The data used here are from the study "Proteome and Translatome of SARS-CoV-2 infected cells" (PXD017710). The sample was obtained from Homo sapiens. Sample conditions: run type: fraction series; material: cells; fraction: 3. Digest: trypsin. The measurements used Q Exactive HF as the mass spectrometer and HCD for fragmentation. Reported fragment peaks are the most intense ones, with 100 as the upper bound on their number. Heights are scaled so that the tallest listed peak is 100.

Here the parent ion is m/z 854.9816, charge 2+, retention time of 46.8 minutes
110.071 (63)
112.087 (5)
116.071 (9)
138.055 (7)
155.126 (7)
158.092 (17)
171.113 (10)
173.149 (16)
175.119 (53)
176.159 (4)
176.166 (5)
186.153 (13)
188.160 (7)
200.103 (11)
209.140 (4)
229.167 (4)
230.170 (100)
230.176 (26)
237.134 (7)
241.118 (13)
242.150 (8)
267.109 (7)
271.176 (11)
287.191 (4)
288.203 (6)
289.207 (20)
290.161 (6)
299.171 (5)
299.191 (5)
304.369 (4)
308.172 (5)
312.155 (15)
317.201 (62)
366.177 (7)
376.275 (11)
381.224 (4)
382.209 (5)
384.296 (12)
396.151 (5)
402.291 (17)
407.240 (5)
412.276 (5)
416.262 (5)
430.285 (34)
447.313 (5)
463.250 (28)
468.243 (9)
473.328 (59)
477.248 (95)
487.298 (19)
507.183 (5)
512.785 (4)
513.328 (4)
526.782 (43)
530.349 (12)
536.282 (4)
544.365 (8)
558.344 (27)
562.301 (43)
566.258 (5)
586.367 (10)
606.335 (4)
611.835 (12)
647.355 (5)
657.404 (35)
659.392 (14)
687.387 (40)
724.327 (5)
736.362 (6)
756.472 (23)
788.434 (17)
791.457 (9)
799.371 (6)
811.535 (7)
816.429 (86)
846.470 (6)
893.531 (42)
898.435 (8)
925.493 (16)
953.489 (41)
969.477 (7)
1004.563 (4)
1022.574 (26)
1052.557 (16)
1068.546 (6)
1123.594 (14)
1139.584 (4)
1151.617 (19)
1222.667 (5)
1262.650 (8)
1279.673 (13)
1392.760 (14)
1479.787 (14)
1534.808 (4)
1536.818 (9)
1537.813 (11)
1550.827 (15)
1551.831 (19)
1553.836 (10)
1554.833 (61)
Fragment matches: 175.119 = y1 +R, 288.203 = y2 +L, 416.262 = y3 +Q, 487.298 = y4 +A, 586.367 = y5 +V, 657.404 = y6 +A, 756.472 = y7 +V, 893.531 = y8 +H, 1022.574 = y9 +E, 1151.617 = y10 +E, 1279.673 = y11 +Q, 1392.760 = y12 +L, 317.201 = b1 +(tmt)-S, 430.285 = b2 +L, 558.344 = b3 +Q, 687.387 = b4 +E, 816.429 = b5 +E, 953.489 = b6 +H, 477.248 = b6^2+, 1052.557 = b7 +V, 526.782 = b7^2+, 1123.594 = b8 +A, 562.301 = b8^2+, 1222.667 = b9 +V, 611.835 = b9^2+, 647.355 = b10^2+ +A, 158.092 = y1-NH3, 271.176 = y2-NH3, 1004.563 = y9-H2O, 1262.650 = y11-NH3, 412.276 = b2-H2O, 468.243 = b6-H2O^2+, 289.207 = a1, 402.291 = a2, 530.349 = a3, 659.392 = a4, 788.434 = a5, 925.493 = a6, 846.470 = precursor-NH3^2+, 171.113 = int(VA), 200.103 = int(AQ), 209.140 = int(HV-CO), 237.134 = int(HV), 242.150 = int(LQ), 267.109 = int(EH), 299.171 = int(VAQ), 308.172 = int(HVA), 366.177 = int(EHV), 396.151 = int(EEH), 407.240 = int(HVAV), 110.071 = imm H, 112.087 = imm R-NH3, 230.170 = whole tag
First choice: (tmt)-SLQEEHVAVAQLR, 99%
Molecular formula: C71[13C]4H126N21[15N]O23; Theoretical neutral mass: 1707.9471 Da; Precursor error: +0.9 ppm; Explained intensity: 70%; Bonds covered: 12 of 12; Observed mass: 1707.949 Da